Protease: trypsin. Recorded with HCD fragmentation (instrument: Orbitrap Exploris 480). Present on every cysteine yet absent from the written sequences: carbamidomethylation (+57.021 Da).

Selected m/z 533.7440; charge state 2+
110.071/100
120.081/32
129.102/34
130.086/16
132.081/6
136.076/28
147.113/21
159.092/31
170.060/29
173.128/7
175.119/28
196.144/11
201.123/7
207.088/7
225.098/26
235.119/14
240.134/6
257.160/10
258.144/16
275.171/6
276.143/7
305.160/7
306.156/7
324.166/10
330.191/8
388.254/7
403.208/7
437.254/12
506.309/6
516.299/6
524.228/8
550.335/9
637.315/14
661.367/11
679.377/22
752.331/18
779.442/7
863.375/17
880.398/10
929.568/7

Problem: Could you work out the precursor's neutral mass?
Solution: 1065.473 Da, found by subtracting 1.00728 from the m/z and multiplying the difference by 2.

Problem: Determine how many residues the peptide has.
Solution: Its length is 8 residues.

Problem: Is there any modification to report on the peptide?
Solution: None.

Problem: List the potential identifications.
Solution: WQDISMMR
Chance of being right: 0.99
Alternative assignments: none found

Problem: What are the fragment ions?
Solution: [(175.119, "y1+"), (306.156, "y2+"), (524.228, "y4+"), (637.315, "y5+"), (752.331, "y6+"), (880.398, "y7+"), (863.375, "y7-NH3+"), (159.092, "W immonium")]

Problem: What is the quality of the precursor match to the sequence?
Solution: -0.1 ppm, based on a calculated m/z of 533.7441.

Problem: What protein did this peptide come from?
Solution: N-acetyllactosaminide alpha-1,3-galactosyltransferase (Ggta1, P23336), residues 221 to 228.

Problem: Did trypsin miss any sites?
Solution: Missed cleavages: none.

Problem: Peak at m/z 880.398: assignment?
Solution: m/z 880.398 is labelled y7+, which refers to the last 7 residues (QDISMMR), charge 1+.